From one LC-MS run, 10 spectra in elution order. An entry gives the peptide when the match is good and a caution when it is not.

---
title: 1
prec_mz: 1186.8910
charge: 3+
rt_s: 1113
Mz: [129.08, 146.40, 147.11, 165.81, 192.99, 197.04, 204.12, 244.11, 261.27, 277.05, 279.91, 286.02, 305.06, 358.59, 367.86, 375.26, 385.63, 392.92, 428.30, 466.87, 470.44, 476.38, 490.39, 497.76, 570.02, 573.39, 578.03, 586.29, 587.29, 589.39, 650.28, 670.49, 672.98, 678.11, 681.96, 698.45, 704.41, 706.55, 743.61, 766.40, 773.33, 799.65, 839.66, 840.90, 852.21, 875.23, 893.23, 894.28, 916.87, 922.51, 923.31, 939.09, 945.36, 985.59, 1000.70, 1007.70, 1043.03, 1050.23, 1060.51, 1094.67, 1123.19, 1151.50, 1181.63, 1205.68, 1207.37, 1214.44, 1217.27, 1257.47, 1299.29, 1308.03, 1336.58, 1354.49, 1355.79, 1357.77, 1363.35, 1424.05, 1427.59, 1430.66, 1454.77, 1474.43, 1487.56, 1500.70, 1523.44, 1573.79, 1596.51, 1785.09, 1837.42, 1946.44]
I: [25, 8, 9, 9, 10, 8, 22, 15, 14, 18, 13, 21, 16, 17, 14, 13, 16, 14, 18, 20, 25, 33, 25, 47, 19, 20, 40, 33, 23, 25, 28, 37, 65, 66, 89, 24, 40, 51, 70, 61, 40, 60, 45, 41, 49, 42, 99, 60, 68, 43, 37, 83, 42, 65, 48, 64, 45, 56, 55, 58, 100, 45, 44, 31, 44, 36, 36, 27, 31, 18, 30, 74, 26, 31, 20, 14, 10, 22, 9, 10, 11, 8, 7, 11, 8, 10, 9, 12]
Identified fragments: y1 +K at 147.11, y2 +G at 204.12, y3 +T at 305.06, y4²⁺ +S at 197.04, y6 +PP at 586.29, y13 at 1257.47, y14 +P at 1354.49, y14²⁺ at 678.11, y15²⁺ +M at 743.61, y19²⁺ at 922.51, y21²⁺ +AV at 1007.70, y27²⁺ at 1308.03, b5 at 476.38, b6 +P at 573.39, b9 +EKN[+0.9840] at 945.36, b14 at 1430.66, b15²⁺ +D at 773.33, b23²⁺ at 1151.50, b30²⁺ at 1487.56, y1-H2O at 129.08, y17-NH3 at 1596.51, b4 or y4-NH3 at 375.26
Rank 1: SEGTTPEKN[+0.9840]AASQQDAVTEGAMPAATGKDQPPSTGK
Certainty: low
Other possibilities: SEGTTPEKNAASQQ[+0.9840]DAVTEGAMPAATGKDQPPSTGK (very low); SEGTTPEKNAASQ[+0.9840]QDAVTEGAMPAATGKDQPPSTGK (very low)
Measured neutral mass: 3557.651 Da

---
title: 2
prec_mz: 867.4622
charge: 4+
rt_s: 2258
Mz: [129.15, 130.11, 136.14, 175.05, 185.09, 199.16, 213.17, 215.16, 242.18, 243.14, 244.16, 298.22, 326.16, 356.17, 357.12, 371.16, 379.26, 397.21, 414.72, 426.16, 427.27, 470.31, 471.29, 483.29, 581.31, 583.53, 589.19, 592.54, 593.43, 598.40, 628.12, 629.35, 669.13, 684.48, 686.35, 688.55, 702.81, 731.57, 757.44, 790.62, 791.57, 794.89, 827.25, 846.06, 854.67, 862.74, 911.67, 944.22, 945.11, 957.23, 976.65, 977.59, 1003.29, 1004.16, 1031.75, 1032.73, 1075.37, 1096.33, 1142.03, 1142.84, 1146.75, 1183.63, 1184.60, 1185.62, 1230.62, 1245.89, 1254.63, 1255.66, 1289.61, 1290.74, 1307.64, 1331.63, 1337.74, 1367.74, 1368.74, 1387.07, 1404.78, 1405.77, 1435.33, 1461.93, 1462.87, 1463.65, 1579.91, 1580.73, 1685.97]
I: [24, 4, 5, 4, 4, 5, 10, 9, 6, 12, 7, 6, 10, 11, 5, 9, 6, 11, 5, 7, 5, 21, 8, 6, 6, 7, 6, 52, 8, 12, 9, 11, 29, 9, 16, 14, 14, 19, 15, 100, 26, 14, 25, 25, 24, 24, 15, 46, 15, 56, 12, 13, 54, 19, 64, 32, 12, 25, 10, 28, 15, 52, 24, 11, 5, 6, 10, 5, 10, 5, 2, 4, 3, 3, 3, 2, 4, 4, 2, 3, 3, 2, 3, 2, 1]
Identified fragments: y5 at 629.35, y6 +G at 686.35, y7 +A at 757.44, y7²⁺ at 379.26, y8²⁺ +A at 414.72, y11 +PEE at 1183.63, y11²⁺ at 592.54, y12 +A at 1254.63, y12²⁺ at 628.12, y13 +L at 1367.74, y13²⁺ at 684.48, y15 +PD at 1579.91, y15²⁺ at 790.62, y16²⁺ +Q at 854.67, y19²⁺ +PSL at 1003.29, y19³⁺ at 669.13, y20²⁺ +G at 1031.75, y21²⁺ +E at 1096.33, y22²⁺ +T at 1146.75, y24²⁺ +PT at 1245.89, y25²⁺ +S at 1289.61, y26²⁺ +P at 1337.74, y28³⁺ +PP at 957.23, b2 +IE at 243.14, b3 +K at 371.16, b4 +V at 470.31, b5 +K at 598.40, b9 at 976.65, b13 at 1404.78, b13²⁺ at 702.81, b14 +G at 1461.93, b14²⁺ at 731.57, b18²⁺ at 944.22, b22²⁺ at 1142.03, y1-H2O at 129.15, a2 at 215.16, y31³⁺ or b31³⁺ at 1075.37, precursor-H2O⁴⁺ at 862.74, b4 13C at 471.29, y11 13C at 1184.60, y12 13C at 1255.66, y13 13C at 1368.74, b13 13C at 1405.77, y15 13C at 1580.73
Rank 1: IEKVKPPPSPTTEGPSLQPDLAPEEAAGTQRPK isolated at M+1
Certainty: fairly high
Measured neutral mass: 3465.820 Da (M+1 peak)

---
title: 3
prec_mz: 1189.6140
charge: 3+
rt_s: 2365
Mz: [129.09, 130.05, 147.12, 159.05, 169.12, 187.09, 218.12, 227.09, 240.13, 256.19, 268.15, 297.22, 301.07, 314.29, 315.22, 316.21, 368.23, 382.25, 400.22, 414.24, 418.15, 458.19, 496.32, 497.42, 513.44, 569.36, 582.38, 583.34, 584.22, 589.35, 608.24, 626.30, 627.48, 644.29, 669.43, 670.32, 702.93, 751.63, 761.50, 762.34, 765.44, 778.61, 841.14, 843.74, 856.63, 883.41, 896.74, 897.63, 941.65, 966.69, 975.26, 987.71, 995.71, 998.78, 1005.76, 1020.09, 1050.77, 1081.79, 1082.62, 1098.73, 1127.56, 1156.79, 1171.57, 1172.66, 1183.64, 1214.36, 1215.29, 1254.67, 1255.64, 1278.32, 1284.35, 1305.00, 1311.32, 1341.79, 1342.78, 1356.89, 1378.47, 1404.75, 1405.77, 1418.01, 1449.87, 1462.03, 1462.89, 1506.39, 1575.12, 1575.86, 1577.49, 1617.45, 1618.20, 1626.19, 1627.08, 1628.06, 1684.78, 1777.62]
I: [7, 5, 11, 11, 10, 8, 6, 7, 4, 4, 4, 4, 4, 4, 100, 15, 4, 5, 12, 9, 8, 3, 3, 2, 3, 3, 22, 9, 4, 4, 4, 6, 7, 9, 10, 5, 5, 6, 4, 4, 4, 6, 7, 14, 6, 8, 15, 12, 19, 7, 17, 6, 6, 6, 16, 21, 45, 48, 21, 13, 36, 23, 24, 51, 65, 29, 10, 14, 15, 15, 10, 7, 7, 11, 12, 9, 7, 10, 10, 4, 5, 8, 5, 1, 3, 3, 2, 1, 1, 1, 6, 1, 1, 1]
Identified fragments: y1 +K at 147.12, y2 +A at 218.12, y3 +P at 315.22, y4 +V at 414.24, y6 +PA at 582.38, y7 +S at 669.43, y12 at 1254.67, y13 +S at 1341.79, y16 +QSQ at 1684.78, y21²⁺ at 1081.79, y24²⁺ +PPA at 1214.36, y25²⁺ +K at 1278.32, y29²⁺ at 1462.03, y29³⁺ at 975.26, y31²⁺ +PE at 1575.12, y34³⁺ +SGS at 1127.56, b2 +SV at 187.09, b5 +SGS at 418.15, b7 +PE at 644.29, b10 +PAA at 883.41, b15 at 1404.75, b15²⁺ at 702.93, b16²⁺ +P at 751.63, b18²⁺ +PS at 843.74, b20²⁺ +PV at 941.65, b21²⁺ +Q at 1005.76, y1-H2O at 129.09, y3-H2O at 297.22, b2-H2O at 169.12, b3-H2O at 256.19, b5-H2O at 400.22, b7-H2O at 626.30, b24²⁺ or y23-H2O²⁺ at 1156.79, precursor-H2O³⁺ at 1183.64, Imm-W at 159.05, y6 13C at 583.34, y7 13C at 670.32, b15 13C at 1405.77
Rank 1: SVSGSPEPAAKKPPAPPSPVQSQSPSTNWSPAVPAK isolated at M+1
Certainty: fairly high
Measured neutral mass: 3565.820 Da (M+1 peak)

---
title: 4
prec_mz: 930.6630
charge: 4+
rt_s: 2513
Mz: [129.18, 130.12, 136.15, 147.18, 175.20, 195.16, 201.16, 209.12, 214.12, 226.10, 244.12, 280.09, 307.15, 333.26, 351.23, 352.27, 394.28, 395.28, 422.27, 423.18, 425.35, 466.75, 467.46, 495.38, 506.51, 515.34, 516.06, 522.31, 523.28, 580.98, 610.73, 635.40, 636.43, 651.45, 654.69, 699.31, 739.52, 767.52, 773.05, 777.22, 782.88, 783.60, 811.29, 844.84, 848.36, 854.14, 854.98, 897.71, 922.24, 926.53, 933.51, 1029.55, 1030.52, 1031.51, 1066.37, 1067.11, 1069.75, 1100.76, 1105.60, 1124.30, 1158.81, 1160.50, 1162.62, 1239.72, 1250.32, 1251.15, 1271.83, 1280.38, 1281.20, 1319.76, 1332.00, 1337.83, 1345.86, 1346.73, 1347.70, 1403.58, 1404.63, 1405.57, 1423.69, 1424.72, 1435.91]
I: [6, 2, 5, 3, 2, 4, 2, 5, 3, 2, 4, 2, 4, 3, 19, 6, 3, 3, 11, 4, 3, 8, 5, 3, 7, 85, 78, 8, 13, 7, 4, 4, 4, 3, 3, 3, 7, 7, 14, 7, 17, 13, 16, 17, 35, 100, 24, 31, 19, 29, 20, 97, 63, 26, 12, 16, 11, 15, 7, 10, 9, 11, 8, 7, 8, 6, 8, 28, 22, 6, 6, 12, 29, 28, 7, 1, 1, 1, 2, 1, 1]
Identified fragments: y1 +K at 147.18, y3 +GC at 307.15, y5 +SQ at 522.31, y6 +L at 635.40, y9²⁺ +PEA at 466.75, y10 +P at 1029.55, y10²⁺ at 515.34, y11 +M at 1160.50, y11²⁺ at 580.98, y13 +NE at 1403.58, y22²⁺ at 1250.32, b2 +VN at 214.12, b3 +H at 351.23, b4 +A at 422.27, b5 +T at 523.28, b9²⁺ at 425.35, b21²⁺ at 1158.81, b21³⁺ at 773.05, b23²⁺ +NE at 1280.38, b23³⁺ at 854.14, b24²⁺ +M at 1345.86, b24³⁺ at 897.71, y1-H2O at 129.18, b3-H2O at 333.26, a4 at 394.28, y29³⁺ or b11-NH3 at 1066.37, Imm-Y at 136.15, b3 13C at 352.27, b4 13C at 423.18, y10 13C at 1030.52, y13 13C at 1404.63
Rank 1: VNHATPSAAYAHSADRDWYSDNEMPPEALSQGCK isolated at M+1
Certainty: medium
Other possibilities: VNHATPSAAYAHSADRDWYSDN[+0.9840]EMPPEALSQGCK (very low)
Measured neutral mass: 3718.623 Da (M+1 peak)

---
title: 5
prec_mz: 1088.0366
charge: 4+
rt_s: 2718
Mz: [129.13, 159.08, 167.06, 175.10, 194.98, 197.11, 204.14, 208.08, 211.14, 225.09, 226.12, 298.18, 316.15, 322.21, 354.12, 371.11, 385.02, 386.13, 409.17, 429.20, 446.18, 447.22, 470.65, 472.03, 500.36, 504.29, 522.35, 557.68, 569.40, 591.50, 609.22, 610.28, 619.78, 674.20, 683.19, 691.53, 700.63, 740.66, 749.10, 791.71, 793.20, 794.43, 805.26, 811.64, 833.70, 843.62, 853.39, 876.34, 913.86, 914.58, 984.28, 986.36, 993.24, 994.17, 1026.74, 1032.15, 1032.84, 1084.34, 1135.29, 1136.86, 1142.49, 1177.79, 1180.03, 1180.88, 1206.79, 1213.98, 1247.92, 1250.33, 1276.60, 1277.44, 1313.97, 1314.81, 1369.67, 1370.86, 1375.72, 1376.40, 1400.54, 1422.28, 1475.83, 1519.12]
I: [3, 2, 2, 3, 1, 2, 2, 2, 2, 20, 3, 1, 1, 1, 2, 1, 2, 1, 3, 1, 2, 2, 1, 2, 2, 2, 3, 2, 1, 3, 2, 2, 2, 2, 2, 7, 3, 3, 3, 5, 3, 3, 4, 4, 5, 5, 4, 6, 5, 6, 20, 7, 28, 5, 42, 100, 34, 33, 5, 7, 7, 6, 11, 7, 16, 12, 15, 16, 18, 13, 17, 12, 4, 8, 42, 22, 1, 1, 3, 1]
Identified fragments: y1 +R at 175.10, y22²⁺ at 1206.79, y23²⁺ +S at 1250.33, y24²⁺ +Q at 1313.97, y25²⁺ +I at 1370.86, y33³⁺ at 1213.98, y34³⁺ +T at 1247.92, y35³⁺ +S at 1276.60, y38³⁺ +PSL at 1375.72, b2 +SH at 225.09, b4 +PS at 409.17, b5 +L at 522.35, b6 +S at 609.22, y7-H2O at 853.39, b5-H2O at 504.29, b20-H2O²⁺ at 1032.84, a2 at 197.11
Rank 1: SHPSLSTTNQQMSPIIQSGSSKPSPIYISSYSSPAREQN[+0.9840]R
Certainty: very low
Other possibilities: SHPSLSTTNQQMSPIIQSGSSKPSPIYISSYSSPAREQ[+0.9840]NR (very low); SHPSLSTTNQQMSPIIQSGSSKPSPIYISSYSSPAREQNR isolated at M+1 (very low); SHPSLSTTNQQMSPIIQ[+0.9840]SGSSKPSPIYISSYSSPAREQNR (very low)
Measured neutral mass: 4348.117 Da

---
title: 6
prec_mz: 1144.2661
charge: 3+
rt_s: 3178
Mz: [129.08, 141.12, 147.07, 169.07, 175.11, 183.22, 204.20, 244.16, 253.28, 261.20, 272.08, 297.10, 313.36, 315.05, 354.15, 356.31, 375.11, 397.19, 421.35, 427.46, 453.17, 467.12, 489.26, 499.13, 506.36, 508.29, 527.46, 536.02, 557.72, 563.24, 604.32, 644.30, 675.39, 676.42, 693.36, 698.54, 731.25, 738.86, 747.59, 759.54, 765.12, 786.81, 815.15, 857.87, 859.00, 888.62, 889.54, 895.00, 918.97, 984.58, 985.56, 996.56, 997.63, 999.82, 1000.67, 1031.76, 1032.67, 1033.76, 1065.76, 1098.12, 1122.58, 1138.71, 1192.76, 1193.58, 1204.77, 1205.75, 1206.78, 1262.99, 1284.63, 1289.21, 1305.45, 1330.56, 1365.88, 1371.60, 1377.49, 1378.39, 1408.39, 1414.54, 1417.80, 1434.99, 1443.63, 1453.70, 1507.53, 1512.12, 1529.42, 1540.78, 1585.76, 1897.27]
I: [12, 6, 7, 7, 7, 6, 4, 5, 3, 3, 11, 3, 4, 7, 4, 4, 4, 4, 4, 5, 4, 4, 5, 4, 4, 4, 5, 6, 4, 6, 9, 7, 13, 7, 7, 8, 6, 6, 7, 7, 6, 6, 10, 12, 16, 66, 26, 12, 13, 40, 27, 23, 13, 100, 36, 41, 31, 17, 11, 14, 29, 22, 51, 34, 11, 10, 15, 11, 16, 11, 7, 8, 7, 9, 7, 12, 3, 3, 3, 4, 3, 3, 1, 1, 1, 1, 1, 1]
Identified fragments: y1 +K at 147.07, y2 +G at 204.20, y3 +G at 261.20, y4 +N at 375.11, y7 +GTA at 604.32, y8 +A at 675.39, y11 +PLV at 984.58, y14 +TAQ at 1284.63, y15 +S at 1371.60, y17 +IT at 1585.76, b2 +AP at 169.07, b5 +PNS at 467.12, b28²⁺ at 1378.39, y1-H2O at 129.08, y3-NH3 at 244.16, a2 at 141.12, y8 13C at 676.42
Rank 1: APPNSSVTGTHVAQIQAQGITSTAQPLVAGTANGGK isolated at M+1
Certainty: fairly high
Measured neutral mass: 3429.776 Da (M+1 peak)

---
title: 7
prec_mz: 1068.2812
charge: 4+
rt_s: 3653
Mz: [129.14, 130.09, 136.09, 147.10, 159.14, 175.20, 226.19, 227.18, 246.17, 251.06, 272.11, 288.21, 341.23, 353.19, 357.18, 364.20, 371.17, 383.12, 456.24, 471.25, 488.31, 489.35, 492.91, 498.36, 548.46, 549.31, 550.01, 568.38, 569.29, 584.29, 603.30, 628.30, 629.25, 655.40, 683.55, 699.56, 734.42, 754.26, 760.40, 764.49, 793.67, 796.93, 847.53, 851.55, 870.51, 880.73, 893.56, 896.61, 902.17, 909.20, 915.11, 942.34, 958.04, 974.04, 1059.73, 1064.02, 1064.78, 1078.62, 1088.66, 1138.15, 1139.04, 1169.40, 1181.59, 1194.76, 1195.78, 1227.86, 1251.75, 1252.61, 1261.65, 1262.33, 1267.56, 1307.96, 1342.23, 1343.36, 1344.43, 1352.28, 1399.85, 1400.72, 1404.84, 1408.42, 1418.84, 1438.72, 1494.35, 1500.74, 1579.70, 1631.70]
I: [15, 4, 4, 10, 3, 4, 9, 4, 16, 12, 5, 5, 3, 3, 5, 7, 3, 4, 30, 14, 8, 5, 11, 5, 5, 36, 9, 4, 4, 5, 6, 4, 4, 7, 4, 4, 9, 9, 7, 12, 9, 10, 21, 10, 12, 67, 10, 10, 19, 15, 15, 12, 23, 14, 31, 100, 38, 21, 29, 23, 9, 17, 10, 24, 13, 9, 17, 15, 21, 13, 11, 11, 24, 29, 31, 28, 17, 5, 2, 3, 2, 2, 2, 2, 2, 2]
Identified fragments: y1 +K at 147.10, y2 +V at 246.17, y4 +LE at 488.31, y5 +D at 603.30, y8 +PAV at 870.51, y13²⁺ at 699.56, b4 at 471.25, b5 +P at 568.38, b7 +PV at 764.49, b8 +E at 893.56, b11 +NSS at 1181.59, b12 +Y at 1344.43, b15²⁺ +KND at 851.55, b16²⁺ +D at 909.20, b19²⁺ +DED at 1088.66, b20²⁺ +V at 1138.15, b21²⁺ +I at 1194.76, b21³⁺ at 796.93, b23²⁺ +IL at 1307.96, b24³⁺ +E at 915.11, y10-NH3 at 1078.62, a1 or y1-H2O at 129.14, y31³⁺ or y21²⁺ at 1169.40, y24²⁺ or b36³⁺ at 1342.23, Imm-Y at 136.09
Rank 1: RLSNPPVENSSYKNDDDEDVIILEENSTPKPAVDLEVK isolated at M+1
Certainty: medium
Other possibilities: RLSNPPVENSSYKNDDDEDVIILEEN[+0.9840]STPKPAVDLEVK (very low); RLSNPPVENSSYKN[+0.9840]DDDEDVIILEENSTPKPAVDLEVK (very low)
Measured neutral mass: 4269.096 Da (M+1 peak)

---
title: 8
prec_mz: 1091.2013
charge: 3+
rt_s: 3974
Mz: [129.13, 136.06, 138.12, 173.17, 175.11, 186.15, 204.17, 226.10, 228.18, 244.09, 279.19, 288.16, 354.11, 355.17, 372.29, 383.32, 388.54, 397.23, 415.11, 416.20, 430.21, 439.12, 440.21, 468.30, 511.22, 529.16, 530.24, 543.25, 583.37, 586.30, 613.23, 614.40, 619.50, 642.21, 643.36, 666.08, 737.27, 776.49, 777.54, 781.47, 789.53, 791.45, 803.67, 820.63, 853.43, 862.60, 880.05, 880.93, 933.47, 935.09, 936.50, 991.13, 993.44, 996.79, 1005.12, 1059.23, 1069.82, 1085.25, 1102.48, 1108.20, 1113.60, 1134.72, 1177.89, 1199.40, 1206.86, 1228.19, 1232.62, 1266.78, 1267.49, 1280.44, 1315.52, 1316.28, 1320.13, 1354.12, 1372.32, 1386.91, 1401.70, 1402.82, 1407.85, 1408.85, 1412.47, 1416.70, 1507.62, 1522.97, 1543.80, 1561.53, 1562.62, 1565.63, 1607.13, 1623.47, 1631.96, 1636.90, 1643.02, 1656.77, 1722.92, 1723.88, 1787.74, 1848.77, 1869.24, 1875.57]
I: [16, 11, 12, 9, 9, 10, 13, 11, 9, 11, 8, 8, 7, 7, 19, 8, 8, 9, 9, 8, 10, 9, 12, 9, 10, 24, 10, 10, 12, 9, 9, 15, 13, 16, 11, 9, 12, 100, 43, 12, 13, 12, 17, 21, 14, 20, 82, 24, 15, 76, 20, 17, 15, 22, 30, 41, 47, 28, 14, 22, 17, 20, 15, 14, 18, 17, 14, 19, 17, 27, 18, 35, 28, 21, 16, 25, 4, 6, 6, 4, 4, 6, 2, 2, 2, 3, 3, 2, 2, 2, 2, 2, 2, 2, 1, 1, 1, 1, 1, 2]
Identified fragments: y2²⁺ +KK at 138.12, y3 +P at 372.29, y7 at 776.49, y10 +QPT at 1102.48, y20²⁺ at 1113.60, y21²⁺ +E at 1177.89, y22²⁺ +G at 1206.86, y23²⁺ +F at 1280.44, y24²⁺ +A at 1315.52, y25²⁺ +I at 1372.32, y26²⁺ +A at 1407.85, y28²⁺ +DD at 1522.97, b3 +GAV at 228.18, b6 +DDA at 529.16, b7 +I at 642.21, y3-H2O at 354.11, y4-NH3 at 468.30, y11-H3PO4²⁺ at 586.30, y24-H3PO4²⁺ at 1266.78, y27-H3PO4²⁺ at 1416.70, b5-H2O at 440.21, b6-H2O at 511.22, b28-H3PO4²⁺ at 1401.70, a7 at 614.40, b2 or y1-H2O at 129.13, b6 13C at 530.24, y7 13C at 777.54
Rank 1: GAVDDAIAFGEKTDQEGLNAS[+79.9663]QPTPPPLPKK
Certainty: low
Other possibilities: GAVDDAIAFGEKTDQEGLNASQPT[+79.9663]PPPLPKK (very low)
Measured neutral mass: 3270.582 Da

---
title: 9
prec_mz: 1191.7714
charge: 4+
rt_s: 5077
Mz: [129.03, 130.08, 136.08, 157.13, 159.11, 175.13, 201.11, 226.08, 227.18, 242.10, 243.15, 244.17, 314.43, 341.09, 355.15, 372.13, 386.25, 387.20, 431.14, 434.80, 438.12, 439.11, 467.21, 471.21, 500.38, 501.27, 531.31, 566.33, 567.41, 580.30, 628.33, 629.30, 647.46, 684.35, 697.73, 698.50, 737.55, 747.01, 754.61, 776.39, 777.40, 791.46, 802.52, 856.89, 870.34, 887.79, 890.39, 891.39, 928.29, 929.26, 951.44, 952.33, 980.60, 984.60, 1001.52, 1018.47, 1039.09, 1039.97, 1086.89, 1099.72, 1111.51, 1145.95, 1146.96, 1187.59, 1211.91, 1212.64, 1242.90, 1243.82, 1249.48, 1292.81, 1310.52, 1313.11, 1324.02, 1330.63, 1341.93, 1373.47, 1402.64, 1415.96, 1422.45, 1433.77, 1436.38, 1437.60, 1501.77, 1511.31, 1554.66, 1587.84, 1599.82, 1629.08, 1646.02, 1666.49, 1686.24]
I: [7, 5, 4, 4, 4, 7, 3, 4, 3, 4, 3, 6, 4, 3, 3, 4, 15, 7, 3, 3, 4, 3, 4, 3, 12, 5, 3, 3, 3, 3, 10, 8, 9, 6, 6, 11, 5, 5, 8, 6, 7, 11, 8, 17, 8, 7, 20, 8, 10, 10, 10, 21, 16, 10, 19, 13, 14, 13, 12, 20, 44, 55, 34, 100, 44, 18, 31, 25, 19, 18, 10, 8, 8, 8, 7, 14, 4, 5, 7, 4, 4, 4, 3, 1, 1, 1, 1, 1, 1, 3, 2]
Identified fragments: y1 +R at 175.13, y3 +PN at 386.25, y4 +N at 500.38, y5 +F at 647.46, y6 +E at 776.39, y7 +N at 890.39, y8 +Q at 1018.47, y9²⁺ +L at 566.33, b2 +[+43.0058]-SL at 244.17, b12²⁺ at 698.50, b15²⁺ +LDD at 870.34, b19²⁺ at 1099.72, b21²⁺ +ER at 1242.90, b28³⁺ at 1111.51, b30³⁺ +WD at 1211.91, b33³⁺ +LQN at 1330.63, b34³⁺ +E at 1373.47, y1-H2O at 157.13, y8-NH3 at 1001.52, b2-H2O at 226.08, precursor-H2O⁴⁺ at 1187.59, Imm-Y at 136.08, Imm-W at 159.11, y4 13C at 501.27, y7 13C at 891.39
Rank 1: [+43.0058]-SLSHLYRDGEGHLDDDDDDERENFEITDWDLQNEFNPNR
Certainty: low
Measured neutral mass: 4763.056 Da

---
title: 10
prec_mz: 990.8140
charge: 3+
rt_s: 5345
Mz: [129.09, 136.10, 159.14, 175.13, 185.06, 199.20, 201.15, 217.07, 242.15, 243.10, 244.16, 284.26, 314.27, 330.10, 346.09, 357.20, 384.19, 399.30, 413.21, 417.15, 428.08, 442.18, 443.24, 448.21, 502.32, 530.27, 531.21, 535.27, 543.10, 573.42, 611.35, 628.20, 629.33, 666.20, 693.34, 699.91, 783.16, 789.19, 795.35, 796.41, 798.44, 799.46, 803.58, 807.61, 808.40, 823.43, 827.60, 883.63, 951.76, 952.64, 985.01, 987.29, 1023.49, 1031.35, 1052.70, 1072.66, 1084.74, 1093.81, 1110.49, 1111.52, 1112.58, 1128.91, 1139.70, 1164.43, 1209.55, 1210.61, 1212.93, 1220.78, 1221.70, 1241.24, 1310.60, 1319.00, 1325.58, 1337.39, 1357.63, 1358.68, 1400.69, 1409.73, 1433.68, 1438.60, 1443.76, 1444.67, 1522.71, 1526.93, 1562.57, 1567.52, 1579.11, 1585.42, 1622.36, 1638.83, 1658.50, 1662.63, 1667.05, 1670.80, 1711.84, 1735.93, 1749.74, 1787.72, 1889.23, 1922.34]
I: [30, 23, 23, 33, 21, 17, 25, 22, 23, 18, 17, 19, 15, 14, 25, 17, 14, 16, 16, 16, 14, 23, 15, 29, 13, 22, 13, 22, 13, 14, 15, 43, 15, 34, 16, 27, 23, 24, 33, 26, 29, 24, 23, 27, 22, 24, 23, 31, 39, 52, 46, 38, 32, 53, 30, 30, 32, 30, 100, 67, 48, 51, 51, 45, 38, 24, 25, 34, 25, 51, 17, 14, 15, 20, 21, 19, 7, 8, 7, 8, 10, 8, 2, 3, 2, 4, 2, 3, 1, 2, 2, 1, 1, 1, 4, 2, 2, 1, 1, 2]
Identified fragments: y1 +R at 175.13, y4 +SGE at 448.21, y5 +S at 535.27, y6 +M at 666.20, y7 +E at 795.35, y9 +DI at 1023.49, y10 +S at 1110.49, y11 +V at 1209.55, y13 +SF at 1443.76, y21²⁺ at 1164.43, y22²⁺ +I at 1220.78, b2 +SE at 217.07, b3 +E at 346.09, b4 +A at 417.15, b5 +L at 530.27, b10²⁺ at 543.10, b13²⁺ +VNT at 699.91, b14 +Q at 1526.93, b15²⁺ +S at 807.61, b19²⁺ at 1031.35, y26-NH3²⁺ at 1433.68, b15-H2O²⁺ at 798.44, y10 13C at 1111.52, y11 13C at 1210.61, y13 13C at 1444.67
Rank 1: SEEALIGRLDVNTQSFVSDIEMSSGER isolated at M+1
Certainty: high
Measured neutral mass: 2969.420 Da (M+1 peak)

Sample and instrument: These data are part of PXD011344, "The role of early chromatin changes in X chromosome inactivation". Organism(s): Mus musculus. Sample conditions: strain: TX1072 female embryonic stem cell line or derived clone; material: embryonic stem cell nuclear extract; extract: anti-FLAG immunoprecipitation, on-bead digest. enzyme=trypsin. The instrument in this experiment was Orbitrap Fusion; ions were fragmented by HCD. Low-resolution MS/MS; allow 0.5 m/z on fragment masses.